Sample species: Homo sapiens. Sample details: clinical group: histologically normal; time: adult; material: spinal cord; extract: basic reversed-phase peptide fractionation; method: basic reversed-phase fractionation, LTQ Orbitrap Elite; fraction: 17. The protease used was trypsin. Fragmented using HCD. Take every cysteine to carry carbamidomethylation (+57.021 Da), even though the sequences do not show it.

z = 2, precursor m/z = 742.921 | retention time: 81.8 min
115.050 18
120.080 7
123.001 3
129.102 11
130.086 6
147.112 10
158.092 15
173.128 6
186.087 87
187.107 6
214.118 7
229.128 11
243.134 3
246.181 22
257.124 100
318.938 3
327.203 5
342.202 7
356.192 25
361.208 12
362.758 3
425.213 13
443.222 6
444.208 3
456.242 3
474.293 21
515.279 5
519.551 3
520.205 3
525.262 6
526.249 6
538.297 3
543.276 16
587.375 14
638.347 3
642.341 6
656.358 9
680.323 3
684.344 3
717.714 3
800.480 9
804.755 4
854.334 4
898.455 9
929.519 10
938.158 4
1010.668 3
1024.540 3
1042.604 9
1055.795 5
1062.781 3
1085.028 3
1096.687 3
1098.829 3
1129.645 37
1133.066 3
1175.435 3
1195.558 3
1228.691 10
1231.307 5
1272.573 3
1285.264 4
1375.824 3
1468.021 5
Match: [+43.0058]-AAAVSLENVLLDVK (prob. 99%)
Mods: carbamylation on the N-terminus | Elemental formula: C65H113N17O22 | Calculated monoisotopic mass: 1483.8246 Da
What each peak is:
147.112 y1
246.181 y2
361.208 y3
474.293 y4
587.375 y5
800.480 y7
929.519 y8
1042.604 y9
1129.645 y10
115.050 b1
186.087 b2
257.124 b3
356.192 b4
443.222 b5
898.455 b9
129.102 y1-H2O
130.086 y1-NH3
425.213 b5-H2O
538.297 b6-H2O
158.092 a2
229.128 a3
187.107 int VS
214.118 int NV
243.134 int LE
327.203 int NVL
342.202 int LLD
444.208 int SLEN
456.242 int LENV